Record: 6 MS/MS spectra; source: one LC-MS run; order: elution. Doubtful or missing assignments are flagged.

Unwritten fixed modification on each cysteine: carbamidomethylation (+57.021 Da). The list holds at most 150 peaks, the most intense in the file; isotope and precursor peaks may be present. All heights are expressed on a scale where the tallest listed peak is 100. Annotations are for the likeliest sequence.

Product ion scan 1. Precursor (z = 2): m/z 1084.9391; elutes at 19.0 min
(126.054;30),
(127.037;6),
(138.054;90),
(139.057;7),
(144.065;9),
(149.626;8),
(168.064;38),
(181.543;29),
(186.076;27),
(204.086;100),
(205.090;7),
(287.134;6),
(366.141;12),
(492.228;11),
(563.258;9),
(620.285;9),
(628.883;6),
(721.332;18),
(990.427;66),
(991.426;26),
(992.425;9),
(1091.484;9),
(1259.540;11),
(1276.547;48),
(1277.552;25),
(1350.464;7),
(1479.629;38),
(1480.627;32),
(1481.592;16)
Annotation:
HexNAc fragment: 138.05
HexNAc fragment 13C: 139.06
HexNAc fragment: 144.07
HexNAc-2H2O: 168.06
HexNAc-H2O: 186.08
HexNAc: 204.09
HexNAc 13C: 205.09
b3: 287.13
HexHexNAc: 366.14
y4: 492.23
y5: 563.26
y6: 620.29
y7: 721.33
y10: 990.43
y10 13C: 991.43
y10 13C2: 992.43
y11: 1091.48
Y0: 1276.55
Y0 13C: 1277.55
Y1: 1479.63
Y1 13C: 1480.63
Peptide call: N[Glycan:HexNAc2Hex3]ATPGDTGAGCQK 90%
Modified residues: an N-glycan of composition HexNAc2Hex3 on N1 | Chemical formula: C83H137N19O46S | Cleavages seen: 6 of 12 | Measured neutral mass: 2167.864 Da

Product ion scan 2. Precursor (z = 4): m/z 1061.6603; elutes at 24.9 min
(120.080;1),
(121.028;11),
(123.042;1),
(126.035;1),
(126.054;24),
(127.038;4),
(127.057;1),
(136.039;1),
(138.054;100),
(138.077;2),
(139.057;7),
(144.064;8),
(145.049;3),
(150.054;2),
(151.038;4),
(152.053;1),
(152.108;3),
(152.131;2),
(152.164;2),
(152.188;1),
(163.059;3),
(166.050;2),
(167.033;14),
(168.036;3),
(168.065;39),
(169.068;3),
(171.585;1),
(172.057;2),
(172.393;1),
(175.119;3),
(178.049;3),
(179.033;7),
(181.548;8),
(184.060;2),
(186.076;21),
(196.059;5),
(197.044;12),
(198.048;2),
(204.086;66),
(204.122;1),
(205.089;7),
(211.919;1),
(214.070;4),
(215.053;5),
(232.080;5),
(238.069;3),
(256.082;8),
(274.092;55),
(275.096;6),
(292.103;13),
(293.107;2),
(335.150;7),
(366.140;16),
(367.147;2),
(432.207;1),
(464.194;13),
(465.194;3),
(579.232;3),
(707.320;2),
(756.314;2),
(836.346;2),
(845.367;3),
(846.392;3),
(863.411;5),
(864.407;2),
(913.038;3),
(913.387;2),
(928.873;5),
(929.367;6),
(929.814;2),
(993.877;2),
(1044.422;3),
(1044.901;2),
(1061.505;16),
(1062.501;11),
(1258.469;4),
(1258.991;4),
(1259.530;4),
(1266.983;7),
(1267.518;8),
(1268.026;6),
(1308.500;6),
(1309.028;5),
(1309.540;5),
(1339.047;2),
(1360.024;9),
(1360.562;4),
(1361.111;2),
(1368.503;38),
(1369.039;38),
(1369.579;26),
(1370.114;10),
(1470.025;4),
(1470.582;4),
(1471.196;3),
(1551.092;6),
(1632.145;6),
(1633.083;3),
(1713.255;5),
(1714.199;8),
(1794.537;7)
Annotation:
immonium F: 120.08
HexNAc fragment: 138.05
HexNAc fragment 13C: 139.06
HexNAc fragment: 144.06
HexNAc-2H2O: 168.07
HexNAc-2H2O 13C: 169.07
y1: 175.12
HexNAc-H2O: 186.08
HexNAc: 204.09
HexNAc 13C: 205.09
NeuAc-H2O: 274.09
NeuAc-H2O 13C: 275.10
NeuAc: 292.10
NeuAc 13C: 293.11
y2: 335.15
HexHexNAc: 366.14
HexHexNAc 13C: 367.15
y6 2+: 432.21
y3: 464.19
y3 13C: 465.19
y5: 707.32
y12 2+: 756.31
y13 2+: 836.35
y6-NH3: 846.39
y6: 863.41
y6 13C: 864.41
y15 2+: 928.87
y15 2+ 13C: 929.37
Y3 2+: 1551.09
Y4 2+: 1632.15
Peptide call: FAN[Glycan:HexNAc3Hex5NeuAc1]NTEGQCGTCTNDRKDECR 90%
Modified residues: an N-glycan of composition HexNAc3Hex5NeuAc1 on N3 | Chemical formula: C161H259N39O88S3 | Cleavages seen: 8 of 20 | Measured neutral mass: 4242.612 Da

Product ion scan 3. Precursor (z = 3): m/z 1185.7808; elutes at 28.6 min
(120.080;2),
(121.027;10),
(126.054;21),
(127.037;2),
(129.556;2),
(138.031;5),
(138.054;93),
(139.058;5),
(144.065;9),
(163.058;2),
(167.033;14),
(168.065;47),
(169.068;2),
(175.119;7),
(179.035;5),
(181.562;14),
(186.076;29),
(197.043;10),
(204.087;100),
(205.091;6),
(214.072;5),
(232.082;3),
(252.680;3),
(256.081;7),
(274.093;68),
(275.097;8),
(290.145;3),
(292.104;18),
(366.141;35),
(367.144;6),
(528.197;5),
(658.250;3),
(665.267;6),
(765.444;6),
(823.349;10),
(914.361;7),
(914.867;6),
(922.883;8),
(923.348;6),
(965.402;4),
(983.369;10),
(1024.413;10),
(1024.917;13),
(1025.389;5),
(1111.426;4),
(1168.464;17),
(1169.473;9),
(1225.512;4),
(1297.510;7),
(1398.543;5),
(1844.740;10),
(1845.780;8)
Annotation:
immonium F: 120.08
HexNAc fragment: 138.05
HexNAc fragment 13C: 139.06
HexNAc fragment: 144.07
HexNAc-2H2O: 168.07
HexNAc-2H2O 13C: 169.07
y1: 175.12
HexNAc-H2O: 186.08
HexNAc: 204.09
HexNAc 13C: 205.09
NeuAc-H2O: 274.09
NeuAc-H2O 13C: 275.10
y2: 290.15
NeuAc: 292.10
HexHexNAc: 366.14
HexHexNAc 13C: 367.14
Hex2HexNAc: 528.20
y5: 665.27
y7: 823.35
Y0 2+: 922.88
y8: 983.37
Y1 2+: 1024.41
Y1 2+ 13C: 1024.92
y9: 1111.43
y10: 1168.46
y10 13C: 1169.47
y12: 1398.54
Y0: 1844.74
Peptide call: FAN[Glycan:HexNAc3Hex5NeuAc1]NTEGQCGTCTNDR 90%
Modified residues: an N-glycan of composition HexNAc3Hex5NeuAc1 on N3 | Chemical formula: C135H215N29O78S2 | Cleavages seen: 8 of 15 | Measured neutral mass: 3554.321 Da

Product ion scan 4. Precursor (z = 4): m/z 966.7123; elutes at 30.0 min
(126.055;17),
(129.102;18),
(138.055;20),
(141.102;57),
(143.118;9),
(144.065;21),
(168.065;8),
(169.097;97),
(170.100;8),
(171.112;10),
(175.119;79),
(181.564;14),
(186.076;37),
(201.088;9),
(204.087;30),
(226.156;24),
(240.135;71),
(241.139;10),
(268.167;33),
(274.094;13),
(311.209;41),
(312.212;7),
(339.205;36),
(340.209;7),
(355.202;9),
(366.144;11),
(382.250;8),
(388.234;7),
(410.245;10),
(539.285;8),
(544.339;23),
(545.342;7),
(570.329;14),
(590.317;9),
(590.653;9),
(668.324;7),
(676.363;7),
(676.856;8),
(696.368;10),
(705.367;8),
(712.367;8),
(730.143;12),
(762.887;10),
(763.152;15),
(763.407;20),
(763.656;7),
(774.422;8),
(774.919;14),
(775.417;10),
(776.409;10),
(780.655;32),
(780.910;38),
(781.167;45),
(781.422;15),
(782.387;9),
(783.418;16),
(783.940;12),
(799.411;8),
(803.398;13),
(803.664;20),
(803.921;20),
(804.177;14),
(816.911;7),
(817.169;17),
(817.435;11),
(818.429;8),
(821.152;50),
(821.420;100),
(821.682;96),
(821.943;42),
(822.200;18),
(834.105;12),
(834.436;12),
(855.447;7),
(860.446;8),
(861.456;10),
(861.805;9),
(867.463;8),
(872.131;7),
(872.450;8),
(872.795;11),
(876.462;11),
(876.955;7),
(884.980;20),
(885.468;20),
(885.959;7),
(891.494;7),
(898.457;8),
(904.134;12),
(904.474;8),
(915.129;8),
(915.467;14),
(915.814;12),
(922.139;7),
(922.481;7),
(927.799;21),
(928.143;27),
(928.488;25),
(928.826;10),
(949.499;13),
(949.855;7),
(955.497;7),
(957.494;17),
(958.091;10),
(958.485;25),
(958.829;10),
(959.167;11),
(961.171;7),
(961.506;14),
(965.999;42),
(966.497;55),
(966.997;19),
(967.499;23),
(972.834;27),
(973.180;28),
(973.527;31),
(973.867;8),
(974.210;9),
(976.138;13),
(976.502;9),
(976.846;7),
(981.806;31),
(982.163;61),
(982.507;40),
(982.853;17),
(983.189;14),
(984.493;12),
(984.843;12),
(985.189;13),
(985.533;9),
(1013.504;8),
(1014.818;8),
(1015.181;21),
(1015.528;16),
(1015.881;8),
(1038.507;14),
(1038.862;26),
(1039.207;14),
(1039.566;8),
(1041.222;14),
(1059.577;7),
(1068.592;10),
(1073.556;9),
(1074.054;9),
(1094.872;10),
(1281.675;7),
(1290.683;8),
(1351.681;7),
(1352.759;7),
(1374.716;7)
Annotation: nothing assigned
Peptide call: unassigned
Measured neutral mass: 3862.820 Da

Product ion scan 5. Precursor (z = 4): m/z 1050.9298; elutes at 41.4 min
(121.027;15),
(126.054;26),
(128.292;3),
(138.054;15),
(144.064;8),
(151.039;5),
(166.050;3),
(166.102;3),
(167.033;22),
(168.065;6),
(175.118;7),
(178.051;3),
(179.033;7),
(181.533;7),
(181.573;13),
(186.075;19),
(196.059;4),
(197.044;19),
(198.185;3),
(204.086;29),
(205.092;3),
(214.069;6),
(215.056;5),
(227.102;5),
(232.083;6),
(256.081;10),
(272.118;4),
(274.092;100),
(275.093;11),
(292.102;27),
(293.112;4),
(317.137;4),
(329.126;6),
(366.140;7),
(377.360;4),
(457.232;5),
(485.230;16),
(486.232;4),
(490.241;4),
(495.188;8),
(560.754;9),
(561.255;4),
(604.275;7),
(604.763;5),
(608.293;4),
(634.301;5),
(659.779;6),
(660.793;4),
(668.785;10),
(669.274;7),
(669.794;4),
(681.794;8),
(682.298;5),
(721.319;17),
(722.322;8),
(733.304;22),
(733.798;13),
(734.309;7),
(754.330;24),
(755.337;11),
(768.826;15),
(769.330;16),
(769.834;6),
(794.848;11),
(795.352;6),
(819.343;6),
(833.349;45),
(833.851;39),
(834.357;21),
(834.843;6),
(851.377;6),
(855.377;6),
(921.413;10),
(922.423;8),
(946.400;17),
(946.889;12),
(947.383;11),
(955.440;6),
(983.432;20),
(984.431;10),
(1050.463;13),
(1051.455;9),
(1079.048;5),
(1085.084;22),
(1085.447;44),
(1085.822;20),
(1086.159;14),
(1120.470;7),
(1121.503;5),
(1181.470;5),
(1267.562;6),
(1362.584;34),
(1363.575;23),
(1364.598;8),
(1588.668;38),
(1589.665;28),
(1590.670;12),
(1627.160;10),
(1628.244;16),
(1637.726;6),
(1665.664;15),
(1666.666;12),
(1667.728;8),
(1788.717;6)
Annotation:
HexNAc fragment: 138.05
HexNAc fragment: 144.06
HexNAc-2H2O: 168.07
y1: 175.12
HexNAc-H2O: 186.08
HexNAc: 204.09
int EP: 227.10
NeuAc-H2O: 274.09
NeuAc-H2O 13C: 275.09
NeuAc: 292.10
b2: 317.14
int CPA: 329.13
HexHexNAc: 366.14
a4: 457.23
b4: 485.23
b4 13C: 486.23
y3: 490.24
b10 2+: 560.75
b10 2+ 13C: 561.26
b11 2+: 604.28
y5: 634.30
b12-H2O 2+: 659.78
b12 2+: 668.79
y12 2+: 681.79
y12 2+ 13C: 682.30
y6: 721.32
y6 13C: 722.32
b13 2+: 733.30
b7: 754.33
b7 13C: 755.34
b14 2+: 768.83
b14 2+ 13C: 769.33
b14 2+ 13C2: 769.83
y14 2+: 794.85
y14 2+ 13C: 795.35
b15 2+: 833.35
b15 2+ 13C: 833.85
b15 2+ 13C2: 834.36
b8: 855.38
y8: 921.41
y8 13C: 922.42
b17 2+: 946.40
a9: 955.44
b9: 983.43
b9 13C: 984.43
y12: 1362.58
y14: 1588.67
y14 13C: 1589.67
y14 13C2: 1590.67
Y0 2+: 1627.16
b15: 1665.66
b15 13C: 1666.67
Peptide call: RCPAPGDTQHSEEAEPEPSQEAESGSWER plus O-linked sugar of composition HexNAc1Hex1NeuAc2 (+947.323 Da), site not determined 90%
Measured neutral mass: 4199.690 Da

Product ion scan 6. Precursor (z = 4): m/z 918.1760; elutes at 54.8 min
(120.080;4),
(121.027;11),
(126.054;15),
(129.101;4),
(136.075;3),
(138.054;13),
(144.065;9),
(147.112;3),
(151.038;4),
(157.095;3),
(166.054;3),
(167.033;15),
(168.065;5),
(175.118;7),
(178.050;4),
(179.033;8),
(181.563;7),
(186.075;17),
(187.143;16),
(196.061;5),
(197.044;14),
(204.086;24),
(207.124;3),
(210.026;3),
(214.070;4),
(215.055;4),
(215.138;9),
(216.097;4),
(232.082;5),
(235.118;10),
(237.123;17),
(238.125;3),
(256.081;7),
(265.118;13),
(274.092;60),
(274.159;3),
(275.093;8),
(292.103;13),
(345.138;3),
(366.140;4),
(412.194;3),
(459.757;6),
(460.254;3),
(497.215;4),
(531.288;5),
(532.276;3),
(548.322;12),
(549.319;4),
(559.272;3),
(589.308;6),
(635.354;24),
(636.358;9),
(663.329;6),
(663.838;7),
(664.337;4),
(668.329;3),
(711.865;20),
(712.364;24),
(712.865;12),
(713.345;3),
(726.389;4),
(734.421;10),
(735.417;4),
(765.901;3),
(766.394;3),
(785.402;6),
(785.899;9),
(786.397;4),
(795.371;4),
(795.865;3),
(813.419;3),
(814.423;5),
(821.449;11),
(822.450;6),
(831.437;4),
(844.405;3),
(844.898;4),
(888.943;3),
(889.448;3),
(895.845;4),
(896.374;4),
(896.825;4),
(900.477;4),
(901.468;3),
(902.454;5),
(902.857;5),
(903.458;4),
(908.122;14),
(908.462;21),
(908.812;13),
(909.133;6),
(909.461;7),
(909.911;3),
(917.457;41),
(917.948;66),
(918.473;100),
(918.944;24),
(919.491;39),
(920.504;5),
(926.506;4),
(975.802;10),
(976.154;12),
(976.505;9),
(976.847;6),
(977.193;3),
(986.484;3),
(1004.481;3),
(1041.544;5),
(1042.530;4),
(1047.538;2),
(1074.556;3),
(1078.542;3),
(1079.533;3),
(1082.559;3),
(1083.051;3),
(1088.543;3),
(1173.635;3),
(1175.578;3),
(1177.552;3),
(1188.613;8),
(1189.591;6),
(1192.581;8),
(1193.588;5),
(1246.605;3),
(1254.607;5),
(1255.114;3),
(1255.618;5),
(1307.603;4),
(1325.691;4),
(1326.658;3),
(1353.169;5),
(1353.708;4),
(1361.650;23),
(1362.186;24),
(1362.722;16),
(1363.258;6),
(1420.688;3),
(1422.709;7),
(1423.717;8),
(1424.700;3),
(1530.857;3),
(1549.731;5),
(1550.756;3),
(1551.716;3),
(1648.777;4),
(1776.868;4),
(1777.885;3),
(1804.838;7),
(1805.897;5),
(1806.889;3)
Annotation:
immonium Y: 136.08
HexNAc fragment: 138.05
HexNAc fragment: 144.07
HexNAc-2H2O: 168.07
y1: 175.12
HexNAc-H2O: 186.08
a2: 187.14
HexNAc: 204.09
b2: 215.14
int TN: 216.10
NeuAc-H2O: 274.09
NeuAc-H2O 13C: 275.09
NeuAc: 292.10
int TNE: 345.14
HexHexNAc: 366.14
y8 2+: 459.76
y8 2+ 13C: 460.25
y4-NH3: 531.29
y4: 548.32
y5: 635.35
y5 13C: 636.36
y6: 734.42
b15-NH3 2+: 814.42
y7: 821.45
y7 13C: 822.45
y15 2+: 888.94
y15 2+ 13C: 889.45
y8-H2O: 900.48
y8-NH3: 901.47
Y0 3+: 908.12
Y0 3+ 13C: 908.46
Y1 3+: 975.80
y9: 1078.54
b20-NH3 2+: 1079.53
b11: 1173.64
y10: 1192.58
y10 13C: 1193.59
y22 2+: 1254.61
y22 2+ 13C: 1255.11
y22 2+ 13C2: 1255.62
y11: 1307.60
y12: 1420.69
y13: 1549.73
y14: 1648.78
y15: 1776.87
y15 13C: 1777.89
Peptide call: TLTNEASTKKVELDNCPSVSPYLR plus O-linked sugar of composition HexNAc1Hex1NeuAc2 (+947.323 Da), site not determined 90%
Measured neutral mass: 3668.675 Da

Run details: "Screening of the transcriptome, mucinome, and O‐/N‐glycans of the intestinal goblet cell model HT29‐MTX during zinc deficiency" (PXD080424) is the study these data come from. Sample from Homo sapiens. Proteins were proteolysed with trypsin. Instrument and fragmentation method: Orbitrap Eclipse, HCD.